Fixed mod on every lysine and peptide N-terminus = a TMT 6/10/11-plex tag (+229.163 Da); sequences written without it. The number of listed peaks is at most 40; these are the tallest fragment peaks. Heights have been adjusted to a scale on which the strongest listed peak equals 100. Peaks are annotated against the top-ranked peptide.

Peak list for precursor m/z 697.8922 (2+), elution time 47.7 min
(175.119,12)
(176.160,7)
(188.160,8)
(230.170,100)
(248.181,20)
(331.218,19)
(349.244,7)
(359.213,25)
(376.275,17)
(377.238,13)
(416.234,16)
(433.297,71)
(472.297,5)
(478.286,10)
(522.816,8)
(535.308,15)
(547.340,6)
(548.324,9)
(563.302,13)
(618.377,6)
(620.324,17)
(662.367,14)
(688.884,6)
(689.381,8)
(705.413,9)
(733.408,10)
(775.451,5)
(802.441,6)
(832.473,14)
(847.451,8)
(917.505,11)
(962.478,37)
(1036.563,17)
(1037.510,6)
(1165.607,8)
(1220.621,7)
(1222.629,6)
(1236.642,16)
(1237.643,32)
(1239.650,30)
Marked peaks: intact tag = 230.170, y2 = 433.297, b7 = 962.478, b1 = 359.213, a1 = 331.218, b4 = 620.324, y1 = 376.275, y8 = 1036.563, b2 = 416.234, a3 = 535.308, y6 = 832.473, y4 = 662.367, b3 = 563.302, b5 = 733.408, a5 = 705.413, y3 = 548.324, precursor-NH3²⁺ = 689.381, b6 = 847.451, precursor-H2O²⁺ = 688.884, y5 = 775.451
Peptide call: EGFGLNDGK (0.90)
Modifications: only the fixed ones; Formula: C56[13C]8H101N13[15N]2O19; Calculated monoisotopic mass: 1393.7607 Da; Error: +6.5 ppm; Cleavages seen: 8 of 8; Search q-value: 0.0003

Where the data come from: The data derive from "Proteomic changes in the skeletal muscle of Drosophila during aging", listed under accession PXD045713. Organism of origin: Drosophila melanogaster. The sample: run type: fraction series; strain: w1118; material: thorax (skeletal muscle), male; mixed conditions: age 1 week and 8 weeks; fraction: 14. Proteolysis was carried out with trypsin. Data were collected with HCD fragmentation on Orbitrap Fusion.